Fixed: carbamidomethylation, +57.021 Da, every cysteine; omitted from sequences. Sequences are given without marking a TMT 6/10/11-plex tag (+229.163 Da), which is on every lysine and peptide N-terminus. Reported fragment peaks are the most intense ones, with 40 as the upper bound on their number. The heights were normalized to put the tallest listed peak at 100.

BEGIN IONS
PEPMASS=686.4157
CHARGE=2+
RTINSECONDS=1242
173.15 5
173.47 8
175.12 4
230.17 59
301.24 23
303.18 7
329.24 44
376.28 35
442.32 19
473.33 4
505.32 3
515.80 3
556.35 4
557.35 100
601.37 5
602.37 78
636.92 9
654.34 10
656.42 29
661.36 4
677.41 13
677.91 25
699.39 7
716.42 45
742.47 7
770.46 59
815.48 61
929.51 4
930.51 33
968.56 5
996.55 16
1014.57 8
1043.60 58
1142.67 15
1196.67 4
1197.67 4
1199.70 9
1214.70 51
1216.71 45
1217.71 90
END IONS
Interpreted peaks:
intact tag	230.17
a(1)	301.24
b(1)	329.24
y(1)	376.28
b(2)	442.32
y(2)	505.32
b(3)	557.35
y(3)	602.37
b(4)	656.42
precursor-H2O 2+	677.41
precursor-NH3 2+	677.91
y(4)-NH3	699.39
y(4)	716.42
b(5)	770.46
y(5)	815.48
y(6)	930.51
a(7)	968.56
b(7)	996.55
y(7)	1043.60
Potential peptides:
1. VLDVNPEK (0.99)
Calculated mass: 1370.8175 Da; Intensity explained: 70%; Protein's organism: Chlamydomonas reinhardtii; Neutral mass: 1370.817 Da; Residues whose order the peaks leave open: none

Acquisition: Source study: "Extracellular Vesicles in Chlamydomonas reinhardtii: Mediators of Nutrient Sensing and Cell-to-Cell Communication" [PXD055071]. Species: Chlamydomonas reinhardtii. Sample conditions: material: extracellular vesicles from culture medium. enzyme=trypsin. Precursors were fragmented using HCD; instrument: Orbitrap Fusion.